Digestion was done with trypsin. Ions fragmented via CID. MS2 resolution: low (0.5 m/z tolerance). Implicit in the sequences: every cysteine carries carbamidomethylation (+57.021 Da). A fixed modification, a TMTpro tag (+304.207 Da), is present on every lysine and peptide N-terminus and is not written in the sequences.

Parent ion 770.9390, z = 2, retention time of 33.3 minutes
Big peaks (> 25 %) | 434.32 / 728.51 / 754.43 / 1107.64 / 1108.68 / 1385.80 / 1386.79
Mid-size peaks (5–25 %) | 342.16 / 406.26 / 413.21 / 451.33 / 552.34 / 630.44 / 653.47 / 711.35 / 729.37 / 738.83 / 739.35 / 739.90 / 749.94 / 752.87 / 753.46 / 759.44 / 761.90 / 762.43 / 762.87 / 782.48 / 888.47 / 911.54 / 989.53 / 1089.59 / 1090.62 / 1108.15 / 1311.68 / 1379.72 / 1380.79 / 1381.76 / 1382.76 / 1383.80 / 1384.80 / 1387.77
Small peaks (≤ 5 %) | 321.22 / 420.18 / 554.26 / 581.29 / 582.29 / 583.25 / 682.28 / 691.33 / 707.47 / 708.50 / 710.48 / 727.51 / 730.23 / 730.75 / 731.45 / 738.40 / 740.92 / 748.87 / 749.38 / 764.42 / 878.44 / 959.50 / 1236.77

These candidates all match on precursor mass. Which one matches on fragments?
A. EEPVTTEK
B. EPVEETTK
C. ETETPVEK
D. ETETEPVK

B, EPVEETTK. Per candidate, the matched b and y ions number 7 for A, 13 for B, 5 for C and 5 for D.

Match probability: 99%
Ions assigned:
406.26  a1
434.32  b1
451.33  y1
552.34  y2
554.26  y7++
630.44  b3
653.47  y3
759.44  b4
761.90  p-H2O++
764.42  y4-H2O
782.48  y4
888.47  b5
911.54  y5
989.53  b6
1089.59  y7-H2O
1107.64  y7